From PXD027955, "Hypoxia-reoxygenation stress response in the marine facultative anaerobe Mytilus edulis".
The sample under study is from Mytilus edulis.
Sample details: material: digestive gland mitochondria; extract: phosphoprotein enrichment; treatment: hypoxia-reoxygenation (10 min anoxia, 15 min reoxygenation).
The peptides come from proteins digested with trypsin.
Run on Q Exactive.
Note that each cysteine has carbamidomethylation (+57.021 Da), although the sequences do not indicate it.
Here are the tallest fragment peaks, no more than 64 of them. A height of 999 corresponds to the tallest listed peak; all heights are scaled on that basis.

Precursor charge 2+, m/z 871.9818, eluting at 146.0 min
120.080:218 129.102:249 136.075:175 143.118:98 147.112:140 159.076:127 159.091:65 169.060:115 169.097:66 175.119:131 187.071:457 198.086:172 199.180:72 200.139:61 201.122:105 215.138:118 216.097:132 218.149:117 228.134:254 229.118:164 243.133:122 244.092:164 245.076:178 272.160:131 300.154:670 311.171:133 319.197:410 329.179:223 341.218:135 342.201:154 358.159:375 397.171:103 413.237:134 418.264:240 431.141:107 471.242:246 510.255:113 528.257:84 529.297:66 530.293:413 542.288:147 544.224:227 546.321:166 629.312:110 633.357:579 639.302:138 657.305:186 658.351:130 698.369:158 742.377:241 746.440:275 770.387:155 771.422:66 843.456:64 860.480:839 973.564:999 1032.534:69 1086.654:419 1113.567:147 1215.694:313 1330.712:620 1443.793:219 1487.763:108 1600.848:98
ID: GEILDEIINLSQVTAK (0.99)
Modified residues: none; Mass error: +1.6 ppm; Backbone bonds with an ion: 15 of 15; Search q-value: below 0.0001; Species: Mytilus edulis; Precursor neutral mass: 1741.949 Da; Residues the ladder does not order: none
Fragment assignments:
mz,ion
129.102,y1-H2O+
147.112,y1+
159.076,a2+
169.060,b2-H2O+
187.071,b2+
198.086,SQ-H2O internal
200.139,y2-H2O+
201.122,y2-NH3+
215.138,EI-CO internal
216.097,SQ internal
218.149,y2+
228.134,IN internal
229.118,LD internal
243.133,EI internal
245.076,DE internal
272.160,a3+
300.154,b3+
311.171,LSQ-H2O internal
319.197,y3+
329.179,LSQ internal
341.218,IIN internal
342.201,ILD internal
358.159,LDE internal
413.237,b4+
418.264,y4+
471.242,EILD internal
510.255,b5-H2O+
528.257,b5+
529.297,y5-NH3+
546.321,y5+
629.312,a6+
633.357,y6+
639.302,b6-H2O+
657.305,b6+
746.440,y7+
770.387,b7+
843.456,y15++
860.480,y8+
973.564,y9+
1086.654,y10+
1215.694,y11+
1330.712,y12+
1443.793,y13+